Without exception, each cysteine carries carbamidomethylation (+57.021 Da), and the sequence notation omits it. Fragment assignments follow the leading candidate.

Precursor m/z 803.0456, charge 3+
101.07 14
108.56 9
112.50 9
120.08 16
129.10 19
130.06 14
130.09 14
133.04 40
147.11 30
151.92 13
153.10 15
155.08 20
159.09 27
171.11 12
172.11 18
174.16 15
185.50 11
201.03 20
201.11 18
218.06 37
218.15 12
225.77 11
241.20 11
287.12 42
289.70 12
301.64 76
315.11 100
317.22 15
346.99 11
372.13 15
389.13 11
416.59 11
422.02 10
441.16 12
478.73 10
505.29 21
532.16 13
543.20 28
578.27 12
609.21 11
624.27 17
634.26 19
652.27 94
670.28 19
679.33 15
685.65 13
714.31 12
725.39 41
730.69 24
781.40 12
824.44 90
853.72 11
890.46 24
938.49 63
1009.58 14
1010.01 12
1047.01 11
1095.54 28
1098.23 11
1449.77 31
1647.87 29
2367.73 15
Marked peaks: 147.11 y1 +K | 218.15 y2 +A | 317.22 y3 +V | 1009.58 y8 | 505.29 y8^2 | 1449.77 y12 | 725.39 y12^2 | 1647.87 y14 +PT | 824.44 y14^2 | 938.49 y16^2 +PM | 1047.01 y18^2 +GC | 1095.54 y19^2 +P | 730.69 y19^3 | 218.06 b2 +GC | 315.11 b3 +P | 372.13 b4 +G | 532.16 b5 +C | 129.10 y1-18 | 130.09 y1-17 | 287.12 a3 | 155.08 int. PG | 171.11 int. VA | 389.13 int. CPM | 543.20 int. PGCPM | 120.08 imm F | 133.04 imm C(cam)
Hits:
1. GCPGCPMPTPLDDFRFLEVAK - 99%
Modifications: only the fixed ones | Formula: C106H163N27O31S3 | Calculated monoisotopic mass: 2406.1170 Da | Precursor mass error: -0.9 ppm | Cleavages seen: 10 of 20 | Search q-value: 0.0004 | Protein match: Fetuin-B (fetub.L, A0A1L8GA27) | Residues: 147-167 | Taxon: Xenopus laevis | Measured neutral mass: 2406.115 Da | Order not fixed by the main ion series: G1-C2, P6-M7, P8-T9, P10-D13, F14-E18

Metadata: Origin (species): Xenopus laevis. The sample: material: calvaria bone (frontoparietal); time: stage NF60 (metamorphic tadpole). Enzymatic digestion was performed using trypsin. MS/MS on Q Exactive HF-X, fragmentation by HCD.